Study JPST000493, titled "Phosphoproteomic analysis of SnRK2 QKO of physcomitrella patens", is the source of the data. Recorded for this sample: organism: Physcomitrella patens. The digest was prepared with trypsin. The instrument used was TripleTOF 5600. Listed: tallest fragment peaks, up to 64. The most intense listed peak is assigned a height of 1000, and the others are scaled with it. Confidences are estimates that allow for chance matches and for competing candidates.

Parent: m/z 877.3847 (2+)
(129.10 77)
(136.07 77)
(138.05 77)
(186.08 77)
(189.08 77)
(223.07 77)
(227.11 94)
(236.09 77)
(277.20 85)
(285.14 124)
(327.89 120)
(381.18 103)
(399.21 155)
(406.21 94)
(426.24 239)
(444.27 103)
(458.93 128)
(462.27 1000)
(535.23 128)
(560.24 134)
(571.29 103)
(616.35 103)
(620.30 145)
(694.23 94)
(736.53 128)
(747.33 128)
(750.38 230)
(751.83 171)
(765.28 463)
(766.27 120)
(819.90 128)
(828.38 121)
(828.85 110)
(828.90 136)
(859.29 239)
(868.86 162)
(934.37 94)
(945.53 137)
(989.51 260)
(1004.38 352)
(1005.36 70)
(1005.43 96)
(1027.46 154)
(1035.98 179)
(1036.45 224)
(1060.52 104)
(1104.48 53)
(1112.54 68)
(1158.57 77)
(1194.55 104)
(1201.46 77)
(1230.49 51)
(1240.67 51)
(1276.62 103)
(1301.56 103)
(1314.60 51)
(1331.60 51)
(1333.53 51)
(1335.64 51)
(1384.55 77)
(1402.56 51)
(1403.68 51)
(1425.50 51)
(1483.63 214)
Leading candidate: DDSTM[+15.9949]QAPAAPEATVAY, highly likely, 90%
Elemental formula: C73H112N18O30S | Monoisotopic mass: 1752.7512 Da | Matched intensity: 26% | Bond coverage: 7 of 16 | Measured neutral mass: 1752.755 Da | Stretches of unproven order: D1-T4, M5-Q6, P8-A10, P11-E12, V15-Y17
Peaks accounted for:
694.23 → b6
750.38 → y7
765.28 → b7
868.86 → precursor-NH3++
989.51 → y10
1004.38 → b10
1060.52 → y11
1230.49 → b12
1301.56 → b13
1335.64 → y13
1384.55 → b14-H2O
1402.56 → b14
1483.63 → b15-H2O